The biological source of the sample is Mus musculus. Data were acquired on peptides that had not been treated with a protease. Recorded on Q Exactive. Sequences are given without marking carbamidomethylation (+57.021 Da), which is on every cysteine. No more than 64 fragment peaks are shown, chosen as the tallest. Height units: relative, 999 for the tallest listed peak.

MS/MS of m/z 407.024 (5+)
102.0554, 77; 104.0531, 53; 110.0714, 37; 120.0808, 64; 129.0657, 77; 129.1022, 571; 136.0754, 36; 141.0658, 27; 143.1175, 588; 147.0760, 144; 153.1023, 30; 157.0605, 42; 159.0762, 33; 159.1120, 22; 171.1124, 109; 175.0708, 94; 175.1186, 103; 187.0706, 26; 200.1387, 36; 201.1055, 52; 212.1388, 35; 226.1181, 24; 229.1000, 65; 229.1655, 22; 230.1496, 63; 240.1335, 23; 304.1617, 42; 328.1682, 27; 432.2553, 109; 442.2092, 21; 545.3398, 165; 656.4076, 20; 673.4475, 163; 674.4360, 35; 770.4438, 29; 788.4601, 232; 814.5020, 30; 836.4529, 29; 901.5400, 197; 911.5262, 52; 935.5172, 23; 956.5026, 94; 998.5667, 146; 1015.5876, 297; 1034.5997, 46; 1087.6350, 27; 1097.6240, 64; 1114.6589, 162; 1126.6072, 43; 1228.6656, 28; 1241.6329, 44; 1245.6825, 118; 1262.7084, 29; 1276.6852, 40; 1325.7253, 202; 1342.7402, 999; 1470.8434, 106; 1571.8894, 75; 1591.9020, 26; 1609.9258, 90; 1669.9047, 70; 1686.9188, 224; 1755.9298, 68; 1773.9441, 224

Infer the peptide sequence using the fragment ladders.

Precursor m/z 407.024, charge 5+, neutral mass 2030.084 Da.

The y ladder begins at 19.018 (water plus a proton) and is read from the C-terminus:
y1 175.1186: +156.1008 = R
y2 304.1617: +129.0431 = E
y3 432.2553: +128.0936 = K
y4 545.3398: +113.0845 = L/I
y6 788.4601: +243.1203 = tentatively D + K, or G + W, or R + S, order unknown
y7 901.5400: +113.0799 = L/I
y8 1015.5876: +114.0476 = N
y9 1114.6589: +99.0713 = V
y11 1342.7402: +228.0813 = tentatively M + P, or N + N, order unknown
y12 1470.8434: +128.1032 = K
y13 1571.8894: +101.0460 = T
y14 1686.9188: +115.0294 = D
y15 1773.9441: +87.0253 = S
How far from the last y ion to MH+? 257.15 = tentatively E + K, or R + T, order unknown

From these steps alone: [257.15]SDTK[228.0813]VNL[243.1203]LKER. L stands for leucine or isoleucine, which have the same mass.

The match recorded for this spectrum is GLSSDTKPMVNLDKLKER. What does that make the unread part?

- GLS: calculated 257.138, observed 257.15
- PM: calculated 228.093, observed 228.0813
- DK: calculated 243.122, observed 243.1203
Calculated mass 2030.083 Da; observed 2030.084 Da.

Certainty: secure, 99%
Explained peaks: 175.12 is y1, 304.16 is y2, 432.26 is y3, 545.34 is y4, 788.46 is y6, 901.54 is y7, 1015.59 is y8, 1114.66 is y9, 1342.74 is y11, 1470.84 is y12, 1571.89 is y13, 1686.92 is y14, 1773.94 is y15, 171.11 is b2, 656.41 is y5-NH3, 770.44 is y6-H2O, 998.57 is y8-NH3, 1097.62 is y9-NH3, 1228.67 is y10-NH3, 1325.73 is y11-NH3, 1669.90 is y14-NH3, 1755.93 is y15-H2O, 153.10 is b2-H2O, 240.13 is b3-H2O, 143.12 is a2, 230.15 is a3, 147.08 is internal SS-CO, 157.06 is internal SS-H2O, 175.07 is internal SS, 201.11 is internal PM-CO, 229.10 is internal PM, 328.17 is internal PMV, 442.21 is internal PMVN, 102.06 is Imm-E, 104.05 is Imm-M